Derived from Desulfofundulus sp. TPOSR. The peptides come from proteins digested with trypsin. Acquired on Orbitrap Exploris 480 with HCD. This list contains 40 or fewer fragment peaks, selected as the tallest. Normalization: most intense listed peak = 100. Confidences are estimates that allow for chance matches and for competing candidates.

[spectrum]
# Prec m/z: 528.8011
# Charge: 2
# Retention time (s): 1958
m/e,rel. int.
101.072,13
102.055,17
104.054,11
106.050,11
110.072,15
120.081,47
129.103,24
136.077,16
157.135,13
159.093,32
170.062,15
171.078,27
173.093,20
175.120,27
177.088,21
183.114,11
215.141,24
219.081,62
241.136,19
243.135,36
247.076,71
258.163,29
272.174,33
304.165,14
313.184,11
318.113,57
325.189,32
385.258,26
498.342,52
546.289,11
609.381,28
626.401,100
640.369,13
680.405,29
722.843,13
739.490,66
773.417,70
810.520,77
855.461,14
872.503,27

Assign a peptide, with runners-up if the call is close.
* DMALQILPR (prob. 99%)

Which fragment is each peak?
imm. Q at 101.072, imm. M at 104.054, y1 at 175.120, a2 at 219.081, b2 at 247.076, y2 at 272.174, b3 at 318.113, y3 at 385.258, y4 at 498.342, y5-NH3 at 609.381, y5 at 626.401, y6 at 739.490, y7 at 810.520

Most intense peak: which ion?
That's y5 at m/z 626.401, in other words the last 5 residues (QILPR), charge 1+.

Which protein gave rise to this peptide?
Threonine synthase (SAMN02745219_00187, A0A1M6ALV0, Desulfofundulus thermosubterraneus), residues 114 to 122.

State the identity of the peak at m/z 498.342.
m/z 498.342 corresponds to y4, i.e. the last 4 residues (ILPR), charge 1+.